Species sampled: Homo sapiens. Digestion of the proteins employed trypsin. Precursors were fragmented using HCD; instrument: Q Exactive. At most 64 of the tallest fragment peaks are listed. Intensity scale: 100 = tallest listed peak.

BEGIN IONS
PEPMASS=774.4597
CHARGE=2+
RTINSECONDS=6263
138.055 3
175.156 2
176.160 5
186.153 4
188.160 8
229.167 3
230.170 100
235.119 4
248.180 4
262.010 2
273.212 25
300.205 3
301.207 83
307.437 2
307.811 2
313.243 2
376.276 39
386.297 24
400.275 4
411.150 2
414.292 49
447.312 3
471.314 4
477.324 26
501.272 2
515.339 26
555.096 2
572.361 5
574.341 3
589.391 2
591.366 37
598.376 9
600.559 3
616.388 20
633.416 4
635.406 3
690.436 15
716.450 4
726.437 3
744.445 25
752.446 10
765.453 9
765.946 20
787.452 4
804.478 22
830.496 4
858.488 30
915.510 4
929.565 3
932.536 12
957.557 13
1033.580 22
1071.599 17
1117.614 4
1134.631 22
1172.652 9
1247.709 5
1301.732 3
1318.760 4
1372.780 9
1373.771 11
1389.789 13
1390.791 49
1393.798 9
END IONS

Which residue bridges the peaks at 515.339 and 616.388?
The gap comes to 101.049. The residue that fits is threonine (T), residue mass 101.048.

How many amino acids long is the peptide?
10 amino acid residues.

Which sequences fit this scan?
[+229.1629]-AITTQNVNTK[+229.1629]
Confidence in the match: 99%

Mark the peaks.
230.170 [cleaved tag]; 273.212 [a1]; 301.207 [b1]; 376.276 [y1]; 386.297 [a2]; 414.292 [b2]; 477.324 [y2]; 515.339 [b3]; 574.341 [y3-NH3]; 591.366 [y3]; 598.376 [b4-H2O]; 616.388 [b4]; 690.436 [y4]; 716.450 [a5]; 726.437 [b5-H2O]; 744.445 [b5]; 765.453 [parent-H2O++]; 765.946 [parent-NH3++]; 787.452 [y5-NH3]; 804.478 [y5]; 830.496 [a6]; 858.488 [b6]; 915.510 [y6-NH3]; 929.565 [a7]; 932.536 [y6]; 957.557 [b7]; 1033.580 [y7]; 1071.599 [b8]; 1117.614 [y8-NH3]; 1134.631 [y8]; 1172.652 [b9]; 1247.709 [y9]

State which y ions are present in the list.
y1, y2, y3, y4, y5, y6, y7, y8 and y9.

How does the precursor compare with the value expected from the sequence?
The m/z calculates to 774.4615, so the error is -2.3 ppm.

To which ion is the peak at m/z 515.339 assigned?
Peak at m/z 515.339, assigned b3: the first 3 residues (AIT), charge 1+.